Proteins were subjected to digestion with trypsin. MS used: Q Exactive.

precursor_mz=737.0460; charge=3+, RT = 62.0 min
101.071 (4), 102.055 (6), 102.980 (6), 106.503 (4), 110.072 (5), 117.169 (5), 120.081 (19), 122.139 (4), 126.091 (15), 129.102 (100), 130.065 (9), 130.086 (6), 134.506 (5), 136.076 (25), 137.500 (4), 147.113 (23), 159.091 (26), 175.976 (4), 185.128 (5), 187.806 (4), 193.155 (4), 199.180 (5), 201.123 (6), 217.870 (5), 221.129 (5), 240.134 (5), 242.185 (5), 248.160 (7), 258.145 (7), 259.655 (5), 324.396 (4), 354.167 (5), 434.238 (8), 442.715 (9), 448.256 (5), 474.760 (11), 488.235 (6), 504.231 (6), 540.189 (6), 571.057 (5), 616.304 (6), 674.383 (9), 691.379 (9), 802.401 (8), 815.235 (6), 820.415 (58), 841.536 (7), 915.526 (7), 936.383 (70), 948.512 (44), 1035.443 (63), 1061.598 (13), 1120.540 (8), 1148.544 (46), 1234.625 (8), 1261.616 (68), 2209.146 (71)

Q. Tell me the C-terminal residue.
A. K, lysine.

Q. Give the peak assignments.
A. imm E (102.06); imm K(ac)-NH3 (126.09); y_1-H2O (129.10); y_1-NH3 (130.09); imm Y (136.08); y_1 (147.11); imm W (159.09); internal KE-H2O (240.13); internal LK (242.19); y_2 (248.16); internal KE (258.15); y_3 (434.24); y_7++ (474.76); y_5 (691.38); y_6-H2O (802.40); y_6 (820.42); b_7 (936.38); y_7 (948.51); b_8 (1035.44); y_8 (1061.60); a_9 (1120.54); b_9 (1148.54); b_10 (1261.62)

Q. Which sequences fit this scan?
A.
- AEWYRDDVLLKESK(ac)WTK (very strong)